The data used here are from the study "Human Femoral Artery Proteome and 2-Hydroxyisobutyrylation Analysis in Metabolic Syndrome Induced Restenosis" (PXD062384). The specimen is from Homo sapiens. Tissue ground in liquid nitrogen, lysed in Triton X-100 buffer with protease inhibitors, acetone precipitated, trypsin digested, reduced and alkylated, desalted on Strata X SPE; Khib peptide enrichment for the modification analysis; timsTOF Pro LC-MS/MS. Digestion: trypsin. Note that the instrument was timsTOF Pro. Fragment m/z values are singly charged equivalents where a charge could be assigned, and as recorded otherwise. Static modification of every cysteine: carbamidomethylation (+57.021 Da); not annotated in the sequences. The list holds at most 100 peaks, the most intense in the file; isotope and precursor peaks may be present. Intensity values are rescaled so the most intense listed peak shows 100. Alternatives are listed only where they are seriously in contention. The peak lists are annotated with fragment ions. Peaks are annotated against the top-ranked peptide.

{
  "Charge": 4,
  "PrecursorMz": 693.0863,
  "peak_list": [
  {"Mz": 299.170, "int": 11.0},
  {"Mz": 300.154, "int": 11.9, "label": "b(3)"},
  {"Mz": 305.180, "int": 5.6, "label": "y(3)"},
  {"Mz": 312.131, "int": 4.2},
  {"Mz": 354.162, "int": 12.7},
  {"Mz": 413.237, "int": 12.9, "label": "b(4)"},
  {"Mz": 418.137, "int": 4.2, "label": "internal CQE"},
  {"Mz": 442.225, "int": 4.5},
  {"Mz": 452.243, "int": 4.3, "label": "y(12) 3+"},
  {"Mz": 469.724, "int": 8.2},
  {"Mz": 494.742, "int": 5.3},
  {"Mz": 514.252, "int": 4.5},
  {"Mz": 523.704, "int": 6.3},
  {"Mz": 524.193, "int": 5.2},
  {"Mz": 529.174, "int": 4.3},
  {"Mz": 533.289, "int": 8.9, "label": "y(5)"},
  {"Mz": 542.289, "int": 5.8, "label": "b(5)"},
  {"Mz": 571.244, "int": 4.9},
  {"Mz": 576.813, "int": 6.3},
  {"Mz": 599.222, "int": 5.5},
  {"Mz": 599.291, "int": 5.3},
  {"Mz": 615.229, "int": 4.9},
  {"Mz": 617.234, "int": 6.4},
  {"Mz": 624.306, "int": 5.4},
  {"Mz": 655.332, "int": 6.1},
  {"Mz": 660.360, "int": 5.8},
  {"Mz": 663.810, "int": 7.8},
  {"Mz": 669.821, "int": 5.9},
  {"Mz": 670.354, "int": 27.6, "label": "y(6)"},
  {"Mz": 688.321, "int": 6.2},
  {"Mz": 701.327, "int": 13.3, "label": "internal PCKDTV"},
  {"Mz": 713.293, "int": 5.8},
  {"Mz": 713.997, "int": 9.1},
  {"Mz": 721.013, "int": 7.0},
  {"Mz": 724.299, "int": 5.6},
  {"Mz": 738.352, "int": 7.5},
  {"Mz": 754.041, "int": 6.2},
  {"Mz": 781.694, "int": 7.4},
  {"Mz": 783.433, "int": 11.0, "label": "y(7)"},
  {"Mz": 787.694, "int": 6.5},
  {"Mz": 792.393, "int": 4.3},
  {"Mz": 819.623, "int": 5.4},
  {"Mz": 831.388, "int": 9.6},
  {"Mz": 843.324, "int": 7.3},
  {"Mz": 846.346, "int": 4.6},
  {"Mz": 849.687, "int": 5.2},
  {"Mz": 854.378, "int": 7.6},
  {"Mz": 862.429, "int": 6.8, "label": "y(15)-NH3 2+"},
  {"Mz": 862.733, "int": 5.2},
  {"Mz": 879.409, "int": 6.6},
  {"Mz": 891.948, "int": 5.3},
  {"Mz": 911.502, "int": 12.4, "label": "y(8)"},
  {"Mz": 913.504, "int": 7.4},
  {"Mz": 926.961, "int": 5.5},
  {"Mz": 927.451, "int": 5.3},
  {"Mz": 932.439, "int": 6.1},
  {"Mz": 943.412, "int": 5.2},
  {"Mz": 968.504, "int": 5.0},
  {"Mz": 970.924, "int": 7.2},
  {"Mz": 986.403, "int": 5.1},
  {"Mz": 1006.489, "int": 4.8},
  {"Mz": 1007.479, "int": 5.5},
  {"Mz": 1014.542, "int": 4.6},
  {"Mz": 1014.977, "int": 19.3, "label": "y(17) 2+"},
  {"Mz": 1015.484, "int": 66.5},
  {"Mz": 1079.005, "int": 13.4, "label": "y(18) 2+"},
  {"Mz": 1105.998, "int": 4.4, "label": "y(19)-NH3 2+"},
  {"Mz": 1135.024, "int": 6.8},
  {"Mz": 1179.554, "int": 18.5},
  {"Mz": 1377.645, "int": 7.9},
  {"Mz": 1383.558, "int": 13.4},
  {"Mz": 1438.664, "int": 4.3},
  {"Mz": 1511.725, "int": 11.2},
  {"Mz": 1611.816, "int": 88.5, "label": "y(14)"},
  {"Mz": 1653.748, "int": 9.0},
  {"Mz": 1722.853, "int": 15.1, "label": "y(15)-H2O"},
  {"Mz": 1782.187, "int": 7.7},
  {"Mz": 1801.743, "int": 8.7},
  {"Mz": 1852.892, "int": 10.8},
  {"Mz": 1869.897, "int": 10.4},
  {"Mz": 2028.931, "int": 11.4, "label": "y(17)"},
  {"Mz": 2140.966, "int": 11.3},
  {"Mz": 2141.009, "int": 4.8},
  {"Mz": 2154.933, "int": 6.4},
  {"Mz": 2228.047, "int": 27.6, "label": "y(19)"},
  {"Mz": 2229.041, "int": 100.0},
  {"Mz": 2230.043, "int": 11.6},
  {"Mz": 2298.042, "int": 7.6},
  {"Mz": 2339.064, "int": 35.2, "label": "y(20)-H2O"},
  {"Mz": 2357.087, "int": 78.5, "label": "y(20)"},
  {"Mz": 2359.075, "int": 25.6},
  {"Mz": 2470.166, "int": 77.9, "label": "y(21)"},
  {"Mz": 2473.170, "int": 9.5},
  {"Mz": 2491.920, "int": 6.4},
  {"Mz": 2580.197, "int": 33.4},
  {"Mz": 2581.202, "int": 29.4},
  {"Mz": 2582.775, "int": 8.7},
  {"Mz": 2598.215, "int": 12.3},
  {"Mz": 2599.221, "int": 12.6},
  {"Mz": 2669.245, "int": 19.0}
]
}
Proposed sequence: VAQ[Deamidated]LEAQCQEPCKDTVQIHDITGK
Estimated confidence: 0.90
Competing matches: nothing close
Monoisotopic mass: 2768.3109 Da | Explained intensity: 39% | Cleavages seen: 12 of 23 | Residues whose order the peaks leave open: V1-Q3, C8-E10, P11-C12, K13-V16, D20-I21, T22-K24